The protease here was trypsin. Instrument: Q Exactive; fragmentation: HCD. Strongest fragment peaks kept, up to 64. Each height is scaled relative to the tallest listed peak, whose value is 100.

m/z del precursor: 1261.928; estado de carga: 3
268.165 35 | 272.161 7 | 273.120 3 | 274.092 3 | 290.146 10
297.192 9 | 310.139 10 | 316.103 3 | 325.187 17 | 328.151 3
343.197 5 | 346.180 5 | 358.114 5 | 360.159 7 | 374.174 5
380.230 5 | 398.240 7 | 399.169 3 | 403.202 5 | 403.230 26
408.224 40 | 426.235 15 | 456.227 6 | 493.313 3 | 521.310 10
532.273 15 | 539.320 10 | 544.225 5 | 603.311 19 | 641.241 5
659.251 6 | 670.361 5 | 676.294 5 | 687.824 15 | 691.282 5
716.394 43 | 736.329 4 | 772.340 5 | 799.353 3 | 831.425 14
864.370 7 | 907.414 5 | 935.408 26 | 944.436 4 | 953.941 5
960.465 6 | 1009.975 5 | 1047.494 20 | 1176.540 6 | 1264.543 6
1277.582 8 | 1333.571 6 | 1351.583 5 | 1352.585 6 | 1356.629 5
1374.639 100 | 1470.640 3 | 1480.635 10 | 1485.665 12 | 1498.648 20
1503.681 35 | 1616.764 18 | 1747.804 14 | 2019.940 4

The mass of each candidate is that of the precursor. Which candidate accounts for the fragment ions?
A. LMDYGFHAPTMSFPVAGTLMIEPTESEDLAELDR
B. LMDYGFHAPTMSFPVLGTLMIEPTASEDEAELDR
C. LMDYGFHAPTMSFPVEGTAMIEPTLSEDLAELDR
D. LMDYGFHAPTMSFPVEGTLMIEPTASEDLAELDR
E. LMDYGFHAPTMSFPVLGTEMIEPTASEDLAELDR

(A)

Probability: 99%
Annotation: 268.165 internal-PVA, 272.161 internal-GTL, 273.120 y2-NH3, 290.146 y2, 310.139 internal-EPT-H2O, 325.187 internal-PVAG, 328.151 internal-EPT, 343.197 internal-AGTL, 346.180 internal-TLM, 360.159 b3, 374.174 internal-MIE, 403.202 internal-GTLM, 403.230 y3, 426.235 internal-PVAGT, 532.273 y4, 539.320 internal-PVAGTL, 544.225 internal-PTESE, 603.311 y5, 659.251 internal-PTESED, 676.294 b12^2, 687.824 y12^2, 716.394 y6, 831.425 y7, 864.370 b7, 907.414 a8, 935.408 b8, 960.465 y8, 1009.975 y18^2, 1047.494 y9, 1176.540 y10, 1264.543 b11, 1277.582 y11, 1333.571 b12-H2O, 1351.583 b12, 1352.585 b12 M+1, 1356.629 y12-H2O, 1374.639 y12, 1480.635 b13-H2O, 1485.665 y13-H2O, 1498.648 b13, 1503.681 y13, 1616.764 y14, 1747.804 y15